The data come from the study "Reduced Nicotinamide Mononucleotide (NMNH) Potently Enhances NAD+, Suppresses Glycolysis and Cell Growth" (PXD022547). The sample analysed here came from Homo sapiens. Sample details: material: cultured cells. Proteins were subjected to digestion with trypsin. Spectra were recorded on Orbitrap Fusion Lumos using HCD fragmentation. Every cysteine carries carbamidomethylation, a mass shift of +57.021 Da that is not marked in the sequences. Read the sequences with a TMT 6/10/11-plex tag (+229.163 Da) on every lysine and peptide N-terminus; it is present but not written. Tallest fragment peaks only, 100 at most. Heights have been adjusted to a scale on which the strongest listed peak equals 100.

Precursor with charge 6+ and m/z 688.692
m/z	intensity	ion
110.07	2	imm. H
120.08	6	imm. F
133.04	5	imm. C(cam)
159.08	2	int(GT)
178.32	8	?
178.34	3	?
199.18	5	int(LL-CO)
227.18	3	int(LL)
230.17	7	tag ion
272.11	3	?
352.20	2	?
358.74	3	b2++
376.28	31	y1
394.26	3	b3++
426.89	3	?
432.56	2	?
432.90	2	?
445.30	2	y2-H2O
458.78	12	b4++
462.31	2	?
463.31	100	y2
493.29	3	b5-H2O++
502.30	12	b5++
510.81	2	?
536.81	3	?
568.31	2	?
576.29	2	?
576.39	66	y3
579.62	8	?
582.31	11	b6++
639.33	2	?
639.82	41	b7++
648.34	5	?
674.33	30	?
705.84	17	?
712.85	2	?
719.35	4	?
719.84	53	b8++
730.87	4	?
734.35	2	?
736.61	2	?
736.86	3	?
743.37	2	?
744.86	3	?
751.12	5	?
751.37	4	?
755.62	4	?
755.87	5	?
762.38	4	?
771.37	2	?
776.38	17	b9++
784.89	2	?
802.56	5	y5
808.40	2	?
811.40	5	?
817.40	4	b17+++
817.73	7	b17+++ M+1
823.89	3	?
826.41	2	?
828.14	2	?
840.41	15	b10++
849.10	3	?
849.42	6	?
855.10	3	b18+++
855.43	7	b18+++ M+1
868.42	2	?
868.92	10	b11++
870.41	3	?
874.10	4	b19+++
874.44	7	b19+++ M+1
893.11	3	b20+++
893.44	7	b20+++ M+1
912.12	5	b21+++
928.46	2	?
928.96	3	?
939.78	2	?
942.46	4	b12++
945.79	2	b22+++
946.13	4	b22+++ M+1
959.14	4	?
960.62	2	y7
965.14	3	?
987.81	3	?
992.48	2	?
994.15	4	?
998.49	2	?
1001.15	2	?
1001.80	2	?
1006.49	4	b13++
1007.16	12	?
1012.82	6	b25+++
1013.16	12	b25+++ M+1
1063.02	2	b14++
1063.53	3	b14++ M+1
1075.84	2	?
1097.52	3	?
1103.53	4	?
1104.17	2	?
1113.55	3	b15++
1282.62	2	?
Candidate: KEAESCDCLQGFQLTHSLGGGTGSGMGTLLISK
Match probability: 0.75
Other contenders: KEAESCDCLQGFQLTHSLGGGTGSGMGTLLLSK (0.20)
The sequence fits with Ile and with Leu.